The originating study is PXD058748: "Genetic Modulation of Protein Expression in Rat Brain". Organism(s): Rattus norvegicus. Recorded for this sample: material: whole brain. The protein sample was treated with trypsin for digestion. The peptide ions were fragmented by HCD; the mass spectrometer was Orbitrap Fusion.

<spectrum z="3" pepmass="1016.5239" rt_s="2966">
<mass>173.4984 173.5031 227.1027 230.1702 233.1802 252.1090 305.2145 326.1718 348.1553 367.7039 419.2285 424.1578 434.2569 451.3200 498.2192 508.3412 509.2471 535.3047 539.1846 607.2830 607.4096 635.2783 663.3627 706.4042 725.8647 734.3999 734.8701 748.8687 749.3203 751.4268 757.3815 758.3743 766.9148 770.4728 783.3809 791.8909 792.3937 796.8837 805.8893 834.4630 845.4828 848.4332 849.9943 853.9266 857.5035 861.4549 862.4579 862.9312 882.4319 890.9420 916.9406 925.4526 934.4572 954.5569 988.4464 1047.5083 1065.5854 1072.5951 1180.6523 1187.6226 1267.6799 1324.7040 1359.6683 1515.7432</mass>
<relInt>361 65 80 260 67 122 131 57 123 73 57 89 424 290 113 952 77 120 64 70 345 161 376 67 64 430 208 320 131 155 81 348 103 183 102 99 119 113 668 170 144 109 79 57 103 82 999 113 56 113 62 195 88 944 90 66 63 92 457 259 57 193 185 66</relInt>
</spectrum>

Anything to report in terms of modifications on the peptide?
Yes. To report: a TMTpro tag on the N-terminus and a TMTpro tag on K23.

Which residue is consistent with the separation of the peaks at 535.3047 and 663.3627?
The spacing of 128.0580 matches glutamine (Q), whose residue mass is 128.0586.

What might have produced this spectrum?
[+304.2071]-ETQAQPLDGDHNLGSPEPSYVGK[+304.2071]
Probability correct: 99%

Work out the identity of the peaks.
- 227.1027: int. PE
- 252.1090: int. HN
- 305.2145: whole tag
- 326.1718: int. PLD
- 348.1553: int. PSY
- 424.1578: int. GDHN
- 434.2569: b1
- 451.3200: y1
- 498.2192: int. PLDGD
- 508.3412: y2
- 535.3047: b2
- 607.4096: y3
- 635.2783: int. PLDGDH
- 663.3627: b3
- 706.4042: a4
- 734.3999: b4
- 748.8687: b11++
- 770.4728: y4
- 796.8837: b12-H2O++
- 805.8893: b12++
- 834.4630: a5
- 857.5035: y5
- 862.4579: b5
- 882.4319: b14-NH3++
- 890.9420: b14++
- 925.4526: b15-H2O++
- 934.4572: b15++
- 954.5569: y6
- 1047.5083: b17++
- 1065.5854: y7-H2O
- 1072.5951: b7
- 1180.6523: y8
- 1187.6226: b8
- 1267.6799: y9
- 1324.7040: y10
- 1359.6683: b10

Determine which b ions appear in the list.
b1, b2, b3, b4, b5, b7, b8, b10, b11, b12, b14, b15 and b17.

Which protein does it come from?
Peroxisomal membrane protein PEX16 (Pex16, A0A0G2JWT6), residues 147 to 169.